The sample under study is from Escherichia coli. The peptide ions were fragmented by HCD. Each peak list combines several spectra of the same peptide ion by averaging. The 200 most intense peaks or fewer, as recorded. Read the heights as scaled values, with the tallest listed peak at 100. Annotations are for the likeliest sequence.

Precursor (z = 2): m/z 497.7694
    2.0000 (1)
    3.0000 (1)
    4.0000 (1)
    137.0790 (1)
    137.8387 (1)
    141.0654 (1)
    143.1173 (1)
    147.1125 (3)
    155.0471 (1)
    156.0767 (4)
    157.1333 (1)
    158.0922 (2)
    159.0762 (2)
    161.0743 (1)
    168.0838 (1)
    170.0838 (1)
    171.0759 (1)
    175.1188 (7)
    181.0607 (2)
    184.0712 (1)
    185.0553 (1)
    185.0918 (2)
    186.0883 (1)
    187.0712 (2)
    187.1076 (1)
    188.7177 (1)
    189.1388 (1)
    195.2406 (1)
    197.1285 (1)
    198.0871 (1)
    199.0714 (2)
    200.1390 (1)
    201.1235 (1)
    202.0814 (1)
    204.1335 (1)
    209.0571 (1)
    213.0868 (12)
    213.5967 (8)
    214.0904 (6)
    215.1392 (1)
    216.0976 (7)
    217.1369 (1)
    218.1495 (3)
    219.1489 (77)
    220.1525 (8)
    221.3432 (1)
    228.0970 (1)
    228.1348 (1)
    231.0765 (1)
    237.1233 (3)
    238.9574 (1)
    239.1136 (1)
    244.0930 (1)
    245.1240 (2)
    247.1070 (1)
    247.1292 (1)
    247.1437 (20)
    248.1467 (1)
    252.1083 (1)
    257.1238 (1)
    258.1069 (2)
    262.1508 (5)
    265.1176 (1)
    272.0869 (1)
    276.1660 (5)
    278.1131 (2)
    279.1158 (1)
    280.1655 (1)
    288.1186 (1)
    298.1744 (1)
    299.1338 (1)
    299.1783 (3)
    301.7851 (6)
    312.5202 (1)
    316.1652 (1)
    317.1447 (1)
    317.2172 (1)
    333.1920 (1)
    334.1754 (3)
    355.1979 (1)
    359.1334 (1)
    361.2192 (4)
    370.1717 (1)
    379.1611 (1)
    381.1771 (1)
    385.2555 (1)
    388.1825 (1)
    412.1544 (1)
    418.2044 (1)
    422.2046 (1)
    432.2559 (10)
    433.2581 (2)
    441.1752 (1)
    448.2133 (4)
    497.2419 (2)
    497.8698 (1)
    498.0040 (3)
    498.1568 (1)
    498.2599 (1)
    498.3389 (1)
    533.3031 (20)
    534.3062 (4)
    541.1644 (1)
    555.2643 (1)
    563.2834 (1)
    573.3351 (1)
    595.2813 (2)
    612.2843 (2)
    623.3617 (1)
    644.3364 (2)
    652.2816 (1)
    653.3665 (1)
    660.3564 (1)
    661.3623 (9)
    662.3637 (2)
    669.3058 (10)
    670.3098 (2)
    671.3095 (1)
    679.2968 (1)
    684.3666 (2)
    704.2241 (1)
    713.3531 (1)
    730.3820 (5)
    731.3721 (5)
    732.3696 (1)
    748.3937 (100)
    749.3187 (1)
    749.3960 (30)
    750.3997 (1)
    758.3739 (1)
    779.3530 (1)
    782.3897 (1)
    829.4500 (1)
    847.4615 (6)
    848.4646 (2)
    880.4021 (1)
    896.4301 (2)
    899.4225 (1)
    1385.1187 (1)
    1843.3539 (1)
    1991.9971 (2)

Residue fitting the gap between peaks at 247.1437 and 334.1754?
The gap equals 87.0317 and corresponds to serine (S), which has a residue mass of 87.0320.

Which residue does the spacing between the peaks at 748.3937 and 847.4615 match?
Measured gap 99.0678 versus residue mass 99.0684: a match to valine (V).

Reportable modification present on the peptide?
No modification to report.

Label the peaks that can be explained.
y1 (175.1188), y2 (262.1508), y3 (361.2192), y4 (432.2559), y5 (533.3031), y6 (661.3623), y7 (748.3937), y8 (847.4615), b2 (247.1437), b3 (334.1754), b5 (563.2834), y1-NH3 (158.0922), y2-NH3 (245.1240), y6-NH3 (644.3364), y7-H2O (730.3820), y7-NH3 (731.3721), y8-H2O (829.4500), b3-H2O (316.1652), a2 (219.1489), int(VS) (187.1076), int(SQ-H2O) (198.0871), int(SQ) (216.0976), int(SQT-H2O) (299.1338), int(SQT) (317.1447), int(SQTA) (388.1825), a2 isotope (220.1525), b2 isotope (248.1467), y4 isotope (433.2581), y5 isotope (534.3062), y6 isotope (662.3637), y7-NH3 isotope (732.3696), y7 isotope (749.3960), y7 2nd isotope (750.3997), y8 isotope (848.4646)

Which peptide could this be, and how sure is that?
1) FVSQTAVSR (prob. 0.99)

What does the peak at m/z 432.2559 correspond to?
m/z 432.2559 is y4: the last 4 residues (AVSR), charge 1+.

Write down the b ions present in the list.
b2, b3 and b5.